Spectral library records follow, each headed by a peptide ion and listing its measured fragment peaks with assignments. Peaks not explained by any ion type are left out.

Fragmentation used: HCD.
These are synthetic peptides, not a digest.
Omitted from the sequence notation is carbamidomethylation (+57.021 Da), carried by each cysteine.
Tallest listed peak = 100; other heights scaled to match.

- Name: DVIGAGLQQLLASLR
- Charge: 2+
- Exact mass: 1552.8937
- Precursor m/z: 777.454
MZ;intensity;Annotation
175.119;10;y1
187.108;9;a2
215.102;33;b2
242.150;3;LQ internal
271.176;2;y2-NH3
288.203;10;y2
299.171;4;GLQ internal
300.192;1;a3
328.186;19;b3
357.215;2;a4
375.235;42;y3
385.208;21;b4
427.230;3;GLQQ internal
428.251;11;a5
438.234;2;b5-H2O
446.272;48;y4
456.245;29;b5
485.273;2;a6
495.254;2;b6-H2O
513.266;15;b6
549.835;2;y10^2
559.356;24;y5
585.353;6;y11^2
598.356;7;a7
604.860;1;y12-H2O^2
605.354;3;y12-NH3^2
608.339;3;b7-H2O
613.864;48;y12^2
626.350;19;b7
661.401;2;y13-H2O^2
661.894;4;y13-NH3^2
670.406;100;y13^2
672.440;14;y6
754.410;7;b8
768.450;18;p-H2O^2
800.498;20;y7
882.469;5;b9
911.534;2;y8-NH3
928.558;29;y8
995.552;9;b10
1041.642;10;y9
1081.636;2;y10-NH3
1098.663;44;y10
1108.637;11;b11
1169.700;10;y11
1179.673;9;b12
1226.721;34;y12
1266.708;2;b13
1339.805;3;y13
$$$$
Chance of being right: 0.99

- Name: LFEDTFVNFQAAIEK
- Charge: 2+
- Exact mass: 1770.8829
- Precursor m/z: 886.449
MZ;intensity;Annotation
120.080;7;immonium F
147.112;7;y1
233.164;34;a2
258.144;6;y2-H2O
261.159;40;b2
276.155;30;y2
277.119;6;FE internal
328.112;4;EDT-H2O internal
346.126;5;EDT internal
389.239;24;y3
390.201;14;b3
392.142;6;FED internal
460.276;18;y4
493.193;5;FEDT internal
505.229;17;b4
531.316;21;y5
578.282;6;a5
588.265;8;b5-H2O
606.277;24;b5
659.377;17;y6
725.347;4;a6
735.336;17;b6-H2O
753.345;27;b6
756.370;17;y13^2
806.437;24;y7
829.910;13;y14^2
834.397;10;b7-H2O
852.413;30;b7
877.445;38;p-H2O^2
877.944;61;p-NH3^2
920.482;100;y8
966.462;6;b8
1019.552;85;y9
1113.531;7;b9
1166.623;53;y10
1241.567;4;b10
1267.671;24;y11
1312.621;7;b11
1364.671;4;y12-H2O
1365.656;5;b12-H2O
1366.643;4;b12-NH3
1382.693;34;y12
1496.726;7;b13
1497.732;8;b13 isotope
1511.742;30;y13
$$$$
Chance of being right: 0.99